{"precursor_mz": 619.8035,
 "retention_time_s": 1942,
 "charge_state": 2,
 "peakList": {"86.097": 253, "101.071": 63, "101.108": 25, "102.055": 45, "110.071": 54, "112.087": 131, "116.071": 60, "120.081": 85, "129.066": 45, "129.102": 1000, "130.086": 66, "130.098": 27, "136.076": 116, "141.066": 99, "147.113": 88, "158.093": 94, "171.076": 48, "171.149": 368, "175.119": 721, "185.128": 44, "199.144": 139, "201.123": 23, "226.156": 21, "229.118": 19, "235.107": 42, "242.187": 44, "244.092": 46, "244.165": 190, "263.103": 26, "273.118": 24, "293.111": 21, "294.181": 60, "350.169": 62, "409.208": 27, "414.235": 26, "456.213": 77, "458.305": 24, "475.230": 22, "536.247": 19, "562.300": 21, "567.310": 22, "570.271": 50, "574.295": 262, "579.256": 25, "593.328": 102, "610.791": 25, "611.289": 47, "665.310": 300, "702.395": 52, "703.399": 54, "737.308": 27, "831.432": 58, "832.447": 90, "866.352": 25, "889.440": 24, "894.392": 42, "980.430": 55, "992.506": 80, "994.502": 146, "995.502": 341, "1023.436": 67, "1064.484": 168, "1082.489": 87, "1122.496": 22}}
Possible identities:
- VVESLDVGQDR + a sodium ion in place of a proton (+21.982 Da) (site open) 0.90
Fragment ions:
175.12: y1
171.15: a2
665.31: b6
574.30: y5
86.10: immonium L/I
1064.48: b10
199.14: b2
112.09: immonium R-17
158.09: y1-17
1023.44: y9-17
101.07: immonium Q
350.17: b3
570.27: y10^2
611.29: prec-17^2
244.09: internal QD
610.79: prec-18^2
273.12: y2-17
889.44: y8
201.12: internal SL
475.23: y4
1122.50: y10-17
229.12: internal LD

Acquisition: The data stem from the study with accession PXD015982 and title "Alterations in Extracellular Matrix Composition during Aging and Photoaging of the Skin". Species sampled: Homo sapiens. The sample: material: skin, inner arm (sun-protected). Protease used: trypsin. Instrument used: LTQ Orbitrap Velos.